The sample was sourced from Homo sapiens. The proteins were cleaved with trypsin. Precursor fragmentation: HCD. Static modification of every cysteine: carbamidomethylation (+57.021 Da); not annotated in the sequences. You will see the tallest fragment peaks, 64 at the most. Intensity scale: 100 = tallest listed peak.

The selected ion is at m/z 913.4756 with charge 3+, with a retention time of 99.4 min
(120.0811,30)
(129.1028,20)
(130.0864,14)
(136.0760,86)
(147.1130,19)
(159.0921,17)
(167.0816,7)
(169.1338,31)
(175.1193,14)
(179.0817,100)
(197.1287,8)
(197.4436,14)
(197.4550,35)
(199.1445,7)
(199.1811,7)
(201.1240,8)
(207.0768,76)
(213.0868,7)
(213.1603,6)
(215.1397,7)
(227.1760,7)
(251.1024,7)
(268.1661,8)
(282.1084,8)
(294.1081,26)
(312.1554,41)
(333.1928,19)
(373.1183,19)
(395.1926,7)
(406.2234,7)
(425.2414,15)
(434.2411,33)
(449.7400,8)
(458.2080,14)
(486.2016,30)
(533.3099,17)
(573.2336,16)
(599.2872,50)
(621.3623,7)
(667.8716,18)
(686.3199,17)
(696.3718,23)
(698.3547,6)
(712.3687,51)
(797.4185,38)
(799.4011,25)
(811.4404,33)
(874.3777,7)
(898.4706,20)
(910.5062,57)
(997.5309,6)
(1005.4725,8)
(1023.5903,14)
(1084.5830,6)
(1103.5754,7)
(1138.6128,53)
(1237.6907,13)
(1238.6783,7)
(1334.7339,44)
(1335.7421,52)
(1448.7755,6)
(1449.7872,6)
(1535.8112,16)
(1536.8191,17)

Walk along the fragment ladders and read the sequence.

The precursor, m/z 913.4756 with charge state 3+, has neutral mass 2737.405 Da.

We read the y series from the C-terminus, starting from water plus a proton (19.018):
y1 147.1130: +128.0952 = K
y2 333.1928: +186.0798 = W
y3 434.2411: +101.0483 = T
y4 533.3099: +99.0688 = V
y5 696.3718: +163.0619 = Y
y6 797.4185: +101.0467 = T
y7 910.5062: +113.0877 = L/I
y8 1023.5903: +113.0841 = L/I
y9 1138.6128: +115.0225 = D
y10 1237.6907: +99.0779 = V
y11 1334.7339: +97.0432 = P
y12 1448.7755: +114.0416 = N
y13 1535.8112: +87.0357 = S
From: last y ion; to: whole peptide (MH+); difference: 1202.60 = an open gap

Start at 1.007 (a proton) and follow the b series from the N-terminus:
b1 207.0768: +206.0695 = Y with the terminal +43.01
b2 294.1081: +87.0313 = S
b? 1005.4725: +711.3644 = an open gap

b 1005.4725 plus y 1535.8112 differs from the neutral mass plus two protons by 198.14 = maybe V + V

From these steps alone: (carb)-YS[gap 711.3644][gap 198.14]SNPVDLLTYVTWK. Any L could be I.

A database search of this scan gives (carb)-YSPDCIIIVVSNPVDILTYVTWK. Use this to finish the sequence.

711.3644: PDC(cam)III, 711.363 by calculation
198.14: VV, 198.137 by calculation
The whole peptide comes to 2737.404 Da, against 2737.405 measured.

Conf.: 0.99
Explained peaks: 129.1028: y1-H2O | 130.0864: y1-NH3 | 136.0760: imm(Y) | 147.1130: y1 | 159.0921: imm(W) | 169.1338: internal-PV-CO | 179.0817: a1 | 197.1287: internal-PV | 199.1445: internal-VV | 199.1811: internal-II-CO | 201.1240: internal-VT | 207.0768: b1 | 213.0868: internal-PD | 213.1603: internal-IV | 215.1397: internal-LT | 227.1760: internal-II | 294.1081: b2 | 312.1554: internal-PVD | 333.1928: y2 | 373.1183: internal-PDC | 425.2414: internal-PVDI | 434.2411: y3 | 486.2016: internal-PDCI | 533.3099: y4 | 599.2872: internal-PDCII | 667.8716: y11++ | 696.3718: y5 | 712.3687: internal-PDCIII | 797.4185: y6 | 874.3777: b7-H2O | 910.5062: y7 | 1005.4725: b8 | 1023.5903: y8 | 1138.6128: y9 | 1237.6907: y10 | 1334.7339: y11 | 1335.7421: y11 13C | 1448.7755: y12 | 1449.7872: y12 13C | 1535.8112: y13 | 1536.8191: y13 13C